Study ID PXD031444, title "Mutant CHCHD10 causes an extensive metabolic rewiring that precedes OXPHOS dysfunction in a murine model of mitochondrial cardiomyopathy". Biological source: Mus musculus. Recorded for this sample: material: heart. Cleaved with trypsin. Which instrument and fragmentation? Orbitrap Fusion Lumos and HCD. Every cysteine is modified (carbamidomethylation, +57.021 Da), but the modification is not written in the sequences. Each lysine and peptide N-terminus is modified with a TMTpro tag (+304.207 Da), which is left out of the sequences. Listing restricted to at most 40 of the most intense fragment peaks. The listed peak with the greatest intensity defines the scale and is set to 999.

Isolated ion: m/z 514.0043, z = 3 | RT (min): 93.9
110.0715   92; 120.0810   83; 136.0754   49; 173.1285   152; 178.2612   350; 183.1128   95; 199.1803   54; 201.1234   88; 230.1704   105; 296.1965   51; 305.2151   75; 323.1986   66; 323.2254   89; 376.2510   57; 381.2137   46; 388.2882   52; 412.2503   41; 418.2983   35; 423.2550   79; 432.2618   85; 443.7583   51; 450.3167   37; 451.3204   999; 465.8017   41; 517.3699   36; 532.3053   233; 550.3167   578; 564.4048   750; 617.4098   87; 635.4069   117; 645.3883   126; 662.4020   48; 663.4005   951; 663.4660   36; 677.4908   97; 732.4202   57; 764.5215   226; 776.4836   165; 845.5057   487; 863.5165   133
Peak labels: 451.3204 is y1 +K | 564.4048 is y2 +L | 677.4908 is y3 +L | 764.5215 is y4 +S | 376.2510 is b1 +A | 550.3167 is b3 +SS | 663.4005 is b4 +L | 776.4836 is b5 +I | 863.5165 is b6 +S | 532.3053 is b3-H2O | 645.3883 is b4-H2O | 845.5057 is b6-H2O | 635.4069 is a4 | 173.1285 is int. SL-CO | 183.1128 is int. SL-H2O | 201.1234 is int. SL | 305.2151 is intact tag
Putative peptide: ASSLISLLK
Conf.: firm
Could also be: none
Modifications: only the fixed ones; Bonds covered: 7 of 8; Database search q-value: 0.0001; Protein match: Eukaryotic translation initiation factor 4 gamma 2 (Eif4g2, Q62448); Position in protein: 599-607; Taxon: Mus musculus; Precursor neutral mass: 1538.991 Da